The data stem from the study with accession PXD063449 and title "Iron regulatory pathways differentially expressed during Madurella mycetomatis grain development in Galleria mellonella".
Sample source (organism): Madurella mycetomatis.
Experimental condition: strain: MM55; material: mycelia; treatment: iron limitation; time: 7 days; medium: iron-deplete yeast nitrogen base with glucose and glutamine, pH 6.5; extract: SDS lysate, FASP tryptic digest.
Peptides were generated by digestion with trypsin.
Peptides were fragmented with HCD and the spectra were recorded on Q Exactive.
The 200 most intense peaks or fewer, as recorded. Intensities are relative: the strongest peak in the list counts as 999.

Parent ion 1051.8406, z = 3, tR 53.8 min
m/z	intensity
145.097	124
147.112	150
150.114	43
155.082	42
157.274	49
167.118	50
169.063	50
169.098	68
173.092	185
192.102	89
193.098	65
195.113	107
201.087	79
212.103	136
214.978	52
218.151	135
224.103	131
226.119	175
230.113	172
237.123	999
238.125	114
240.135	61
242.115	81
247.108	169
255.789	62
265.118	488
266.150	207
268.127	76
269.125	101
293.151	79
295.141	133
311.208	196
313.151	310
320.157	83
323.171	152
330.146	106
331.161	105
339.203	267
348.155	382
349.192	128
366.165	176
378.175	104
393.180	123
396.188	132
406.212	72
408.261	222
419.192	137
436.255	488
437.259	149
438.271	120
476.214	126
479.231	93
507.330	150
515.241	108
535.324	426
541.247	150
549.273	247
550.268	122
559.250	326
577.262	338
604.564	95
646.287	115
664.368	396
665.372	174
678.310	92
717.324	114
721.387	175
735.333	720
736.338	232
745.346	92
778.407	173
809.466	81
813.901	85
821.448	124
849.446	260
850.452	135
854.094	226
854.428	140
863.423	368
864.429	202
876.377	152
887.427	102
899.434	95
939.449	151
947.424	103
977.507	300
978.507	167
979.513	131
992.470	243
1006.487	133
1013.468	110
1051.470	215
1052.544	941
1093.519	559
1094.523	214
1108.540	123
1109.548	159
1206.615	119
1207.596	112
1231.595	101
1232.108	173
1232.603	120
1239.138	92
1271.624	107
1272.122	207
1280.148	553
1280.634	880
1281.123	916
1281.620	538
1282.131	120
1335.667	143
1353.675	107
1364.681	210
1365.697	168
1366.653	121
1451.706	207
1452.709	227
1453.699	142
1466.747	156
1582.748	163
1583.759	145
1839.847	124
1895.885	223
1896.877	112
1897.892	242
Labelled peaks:
y1 147.112
internal TAG-18 212.103
y2 218.151
internal PAG 226.119
internal TAG 230.113
a2 237.123
a2 13C 238.125
b2-18 247.108
b2 265.118
internal PPA 266.150
internal PPAG 323.171
internal TAGT 331.161
internal PAGL 339.203
b3-18 348.155
y3 349.192
b3 366.165
b4-18 419.192
internal PPAGL 436.255
internal PPAGL 13C 437.259
internal PAGLV 438.271
b5-18 476.214
internal PPAGLV 535.324
y5 549.273
b6-18 577.262
y6 678.310
y7-18 717.324
y7 735.333
y7 13C 736.338
y8 863.423
y8 13C 864.429
b10-18 899.434
y19-18^2 939.449
y9 992.470
y10 1093.519
y10 13C 1094.523
y11 1206.615
y25^2 1231.595
y26-17^2 1271.624
y26-17^2 13C 1272.122
y26^2 1280.148
y13 1364.681
y14 1451.706
y14 13C 1452.709
y15 1582.748
y15 13C 1583.759
y19 1895.885
y19 13C 1896.877
y19 13C2 1897.892
Proposed peptides:
* TYTAGTPPAGLVEGGAQMSGTITEKGEAEMAK | confident, 99%
PTMs: none
Explained intensity: 47%
Cleavages seen: 18 of 31
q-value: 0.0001
Taxon: Madurella mycetomatis
Observed mass: 3152.500 Da